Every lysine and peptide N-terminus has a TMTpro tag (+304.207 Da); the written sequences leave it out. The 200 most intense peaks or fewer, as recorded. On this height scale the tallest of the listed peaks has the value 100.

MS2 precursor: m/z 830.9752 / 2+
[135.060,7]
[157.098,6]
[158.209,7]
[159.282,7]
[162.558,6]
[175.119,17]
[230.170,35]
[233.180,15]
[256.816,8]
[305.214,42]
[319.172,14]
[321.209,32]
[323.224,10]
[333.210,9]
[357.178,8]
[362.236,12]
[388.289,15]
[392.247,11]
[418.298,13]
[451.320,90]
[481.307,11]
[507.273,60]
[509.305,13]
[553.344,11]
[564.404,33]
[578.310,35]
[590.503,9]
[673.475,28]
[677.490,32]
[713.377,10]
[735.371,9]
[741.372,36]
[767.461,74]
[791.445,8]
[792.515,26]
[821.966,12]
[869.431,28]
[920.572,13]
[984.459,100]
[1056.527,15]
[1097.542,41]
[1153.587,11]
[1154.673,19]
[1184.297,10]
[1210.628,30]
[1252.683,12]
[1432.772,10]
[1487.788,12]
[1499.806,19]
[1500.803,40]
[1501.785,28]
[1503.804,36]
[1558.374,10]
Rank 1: SDAYQDLIK
Probability: 99%
Modifications: only the fixed ones
Elemental formula: C62[13C]14H123N13[15N]4O23
Mass error: +1.8 ppm
Cleavages seen: 8 of 8
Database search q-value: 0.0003
From protein: Tumor necrosis factor receptor superfamily member 6 (Fas, P25446)
Taxon: Mus musculus
Measured neutral mass: 1659.936 Da
Ion assignments: y1 (451.320), y2 (564.404), y3 (677.490), y4 (792.515), y5 (920.572), y7 (1154.673), b1 (392.247), b2 (507.273), b3 (578.310), b4 (741.372), b5 (869.431), b6 (984.459), b7 (1097.542), b8 (1210.628), y8-17 (1252.683), a4 (713.377), parent-18(2+) (821.966), internal QDL (357.178), intact tag (305.214)

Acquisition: Sample source (organism): Mus musculus. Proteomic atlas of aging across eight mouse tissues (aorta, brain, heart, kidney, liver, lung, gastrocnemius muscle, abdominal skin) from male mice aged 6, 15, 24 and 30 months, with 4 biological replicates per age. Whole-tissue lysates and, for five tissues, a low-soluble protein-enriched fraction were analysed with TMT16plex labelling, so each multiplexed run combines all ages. The sample: strain: C57BL/6J; genotype: wild type; mixed in run: ages 6, 15, 24 and 30 months. Enzyme: trypsin. Spectrometer: Orbitrap Fusion Lumos.